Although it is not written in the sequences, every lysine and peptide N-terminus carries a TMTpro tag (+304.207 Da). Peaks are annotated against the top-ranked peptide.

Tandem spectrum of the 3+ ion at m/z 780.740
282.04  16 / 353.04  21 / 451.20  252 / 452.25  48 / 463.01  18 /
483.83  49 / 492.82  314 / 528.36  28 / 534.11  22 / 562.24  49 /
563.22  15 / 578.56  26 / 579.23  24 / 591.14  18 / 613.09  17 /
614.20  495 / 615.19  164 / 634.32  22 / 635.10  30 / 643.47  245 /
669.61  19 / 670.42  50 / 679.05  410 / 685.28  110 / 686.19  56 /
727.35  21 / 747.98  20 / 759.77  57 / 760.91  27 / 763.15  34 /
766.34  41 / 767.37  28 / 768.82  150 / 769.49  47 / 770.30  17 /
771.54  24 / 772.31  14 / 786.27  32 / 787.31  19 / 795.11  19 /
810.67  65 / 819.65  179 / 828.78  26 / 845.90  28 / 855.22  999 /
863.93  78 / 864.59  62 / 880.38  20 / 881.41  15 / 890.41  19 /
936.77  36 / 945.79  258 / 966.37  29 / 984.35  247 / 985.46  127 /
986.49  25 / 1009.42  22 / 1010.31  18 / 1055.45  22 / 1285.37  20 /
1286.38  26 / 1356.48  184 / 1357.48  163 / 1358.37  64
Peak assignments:
451.20 y1
452.25 y1 iso1
492.82 y6^2+
528.36 y7^2+
562.24 b3
563.22 b3 iso1
578.56 b8^2+
614.20 y2
615.19 y2 iso1
634.32 b9-H2O^2+
643.47 b9^2+
679.05 b10^2+
685.28 y3
686.19 y3 iso1
727.35 b11^2+
766.34 b5
768.82 b12-H2O^2+
786.27 y4
787.31 y4 iso1
819.65 b13-H2O^2+ or b13-NH3^2+
855.22 b14-H2O^2+
863.93 b14^2+
880.38 b6
945.79 b15^2+
984.35 y6
985.46 y6 iso1
1009.42 b7
1010.31 b7 iso1
1055.45 y7
1356.48 b10
1357.48 b10 iso1
Peptide: SAVGFNEM(ox)EAPTTAYK (0.99)
PTMs: oxidation on M8; Elemental formula: C91[13C]14H164N20[15N]4O33S; Monoisotopic mass: 2339.1964 Da; Bond coverage: 12 of 15; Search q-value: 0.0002; Source protein: Hematopoietic lineage cell-specific protein (HCLS1, P14317); Protein positions: 208-223; Taxon: Homo sapiens

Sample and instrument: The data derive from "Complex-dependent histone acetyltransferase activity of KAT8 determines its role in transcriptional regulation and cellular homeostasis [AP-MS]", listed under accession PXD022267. The analysed material came from Homo sapiens. The digest was prepared with trypsin. Peptides were fragmented with CID and the spectra were recorded on Orbitrap Fusion Lumos. Low-resolution MS/MS; allow 0.5 m/z on fragment masses.